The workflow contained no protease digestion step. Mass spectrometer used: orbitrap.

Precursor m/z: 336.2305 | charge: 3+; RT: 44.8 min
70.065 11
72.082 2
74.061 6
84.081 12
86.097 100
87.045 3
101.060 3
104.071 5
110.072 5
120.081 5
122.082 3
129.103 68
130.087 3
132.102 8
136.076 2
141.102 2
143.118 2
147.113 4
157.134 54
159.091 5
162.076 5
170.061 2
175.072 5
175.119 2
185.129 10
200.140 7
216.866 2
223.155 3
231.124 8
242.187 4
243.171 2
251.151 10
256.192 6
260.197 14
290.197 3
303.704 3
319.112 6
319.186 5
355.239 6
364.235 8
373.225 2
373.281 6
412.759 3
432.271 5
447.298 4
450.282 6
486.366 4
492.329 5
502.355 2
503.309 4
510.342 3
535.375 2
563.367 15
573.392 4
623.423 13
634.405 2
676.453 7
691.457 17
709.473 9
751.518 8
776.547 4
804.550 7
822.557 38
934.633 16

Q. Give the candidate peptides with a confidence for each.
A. LAKALHLLK (prob. 98%)

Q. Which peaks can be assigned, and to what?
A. 74.061 = y1^2; 84.081 = imm. K-NH3; 86.097 = imm. L/I; 110.072 = imm. H; 129.103 = y1-H2O; 130.087 = y1-NH3; 147.113 = y1; 157.134 = a2; 185.129 = b2; 200.140 = int. AK; 223.155 = int. LH-CO; 242.187 = y2-H2O; 243.171 = y2-NH3; 251.151 = int. LH; 260.197 = y2; 303.704 = y5-NH3^2; 364.235 = int. LHL; 373.281 = y3; 447.298 = y8^2; 450.282 = int. KALH; 492.329 = y4-H2O; 510.342 = y4; 623.423 = y5; 634.405 = b6; 822.557 = y7

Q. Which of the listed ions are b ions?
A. b2 and b6.